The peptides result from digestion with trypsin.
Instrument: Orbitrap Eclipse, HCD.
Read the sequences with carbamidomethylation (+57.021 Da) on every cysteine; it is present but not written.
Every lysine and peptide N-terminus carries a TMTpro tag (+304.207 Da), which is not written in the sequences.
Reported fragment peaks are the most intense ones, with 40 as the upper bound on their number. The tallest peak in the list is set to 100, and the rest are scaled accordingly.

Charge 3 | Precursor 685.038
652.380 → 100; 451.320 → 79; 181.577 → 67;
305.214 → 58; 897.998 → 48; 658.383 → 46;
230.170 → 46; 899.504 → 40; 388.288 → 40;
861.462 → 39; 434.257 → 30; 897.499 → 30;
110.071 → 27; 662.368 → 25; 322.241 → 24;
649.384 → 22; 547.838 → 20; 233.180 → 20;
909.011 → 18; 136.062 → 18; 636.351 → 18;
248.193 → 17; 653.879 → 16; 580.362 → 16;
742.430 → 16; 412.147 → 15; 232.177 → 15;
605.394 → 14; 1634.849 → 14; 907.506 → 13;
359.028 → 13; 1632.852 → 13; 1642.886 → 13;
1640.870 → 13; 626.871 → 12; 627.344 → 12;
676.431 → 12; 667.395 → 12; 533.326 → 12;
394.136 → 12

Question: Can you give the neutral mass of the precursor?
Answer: 2052.092 Da; that is (m/z − 1.00728) times 3.

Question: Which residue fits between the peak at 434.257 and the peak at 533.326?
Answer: Difference 99.069, in line with valine (V) (residue mass 99.068).

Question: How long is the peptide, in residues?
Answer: Residues: 9.

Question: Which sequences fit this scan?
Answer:
1) EVEKPDS[Phospho]EK [very strong]

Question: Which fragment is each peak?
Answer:
451.32 y1
580.36 y2
434.26 b1
533.33 b2
662.37 b3
547.84 b4 2+
653.88 b6 2+
649.38 y3-H3PO4
861.46 y5-H3PO4
652.38 precursor-H3PO4 3+
305.21 whole tag

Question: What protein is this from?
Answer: Adenomatous polyposis coli protein (Apc, Q61315), residues 1551 to 1559.

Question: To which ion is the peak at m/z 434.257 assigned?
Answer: You are looking at b1 at m/z 434.257, which corresponds to the first residue (E), charge 1+.